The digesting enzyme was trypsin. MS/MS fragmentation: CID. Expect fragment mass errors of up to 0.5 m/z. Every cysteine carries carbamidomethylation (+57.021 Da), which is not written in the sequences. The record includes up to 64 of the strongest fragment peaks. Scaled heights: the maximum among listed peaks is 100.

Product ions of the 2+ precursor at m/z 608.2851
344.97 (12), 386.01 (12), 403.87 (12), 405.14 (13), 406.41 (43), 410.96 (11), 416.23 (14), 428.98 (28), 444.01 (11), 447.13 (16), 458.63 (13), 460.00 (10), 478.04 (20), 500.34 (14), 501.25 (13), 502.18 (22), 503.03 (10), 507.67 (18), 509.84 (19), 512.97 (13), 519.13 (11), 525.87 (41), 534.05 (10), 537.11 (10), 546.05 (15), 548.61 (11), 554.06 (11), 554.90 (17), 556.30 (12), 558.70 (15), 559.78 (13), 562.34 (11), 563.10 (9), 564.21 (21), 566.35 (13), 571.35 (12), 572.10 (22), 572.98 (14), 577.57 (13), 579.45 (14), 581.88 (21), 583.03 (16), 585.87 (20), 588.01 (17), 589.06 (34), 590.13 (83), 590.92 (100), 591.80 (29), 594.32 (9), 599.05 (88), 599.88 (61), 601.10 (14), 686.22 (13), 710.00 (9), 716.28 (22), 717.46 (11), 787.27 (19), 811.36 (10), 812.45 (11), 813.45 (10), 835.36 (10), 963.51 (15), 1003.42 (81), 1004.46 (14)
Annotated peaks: y6 = 716.28, y7 = 787.27, y9 = 1003.42, b5 = 500.34, b8 = 835.36, b9 = 963.51, p-H2O++ = 599.05, y6 isotope = 717.46, y9 isotope = 1004.46
ID: VISEADGYQPH
Reliability: 0.99
Runners-up: -
Precursor mass error: -0.9 ppm
Bond coverage: 5 of 10
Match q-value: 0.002
Precursor neutral mass: 1214.556 Da
Residues the ladder does not order: V1-I2, S3-E4, D6-Y8, P10-H11